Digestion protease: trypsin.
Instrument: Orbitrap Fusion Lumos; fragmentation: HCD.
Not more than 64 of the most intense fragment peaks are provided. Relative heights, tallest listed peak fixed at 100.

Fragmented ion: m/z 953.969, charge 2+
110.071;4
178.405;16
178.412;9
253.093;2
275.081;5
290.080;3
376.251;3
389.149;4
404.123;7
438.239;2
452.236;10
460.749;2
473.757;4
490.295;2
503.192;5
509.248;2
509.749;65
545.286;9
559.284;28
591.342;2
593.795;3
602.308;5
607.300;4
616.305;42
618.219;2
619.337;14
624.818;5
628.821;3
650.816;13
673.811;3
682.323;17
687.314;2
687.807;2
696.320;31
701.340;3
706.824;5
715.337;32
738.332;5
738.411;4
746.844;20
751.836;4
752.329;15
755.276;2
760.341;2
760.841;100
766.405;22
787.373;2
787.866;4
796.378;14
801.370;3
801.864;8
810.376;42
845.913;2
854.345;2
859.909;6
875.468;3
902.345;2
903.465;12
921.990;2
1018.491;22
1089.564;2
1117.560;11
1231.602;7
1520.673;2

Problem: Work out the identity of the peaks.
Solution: 376.251 b1; 490.295 b2; 619.337 b3; 766.405 b4; 903.465 b5; 1018.491 b6; 1117.560 b7; 559.284 b7(2+); 1231.602 b8; 616.305 b8(2+); 696.320 b9(2+); 1520.673 b10; 760.841 b10(2+); 810.376 b11(2+); 859.909 b12(2+); 602.308 b3-17; 607.300 b8-18(2+); 687.314 b9-18(2+); 687.807 b9-17(2+); 751.836 b10-18(2+); 752.329 b10-17(2+); 801.370 b11-18(2+); 801.864 b11-17(2+); 591.342 a3; 738.411 a4; 875.468 a5; 1089.564 a7; 253.093 int HD; 275.081 int NC[Carbamidomethyl]; 290.080 int C[Carbamidomethyl]E; 389.149 int C[Carbamidomethyl]EV; 404.123 int NC[Carbamidomethyl]E; 503.192 int VNC[Carbamidomethyl]E; 110.071 H immonium

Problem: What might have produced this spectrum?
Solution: [TMTpro]-ANEFHDVNC[Carbamidomethyl]EVVAV
Assignment confidence: 0.99
Next best: none

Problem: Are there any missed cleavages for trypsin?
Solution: No.

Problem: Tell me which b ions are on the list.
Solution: b1, b2, b3, b4, b5, b6, b7, b8, b9, b10, b11 and b12.

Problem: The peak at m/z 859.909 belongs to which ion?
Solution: m/z 859.909 is identified as b12(2+), representing the first 12 residues (ANEFHDVNCEVV), charge 2+.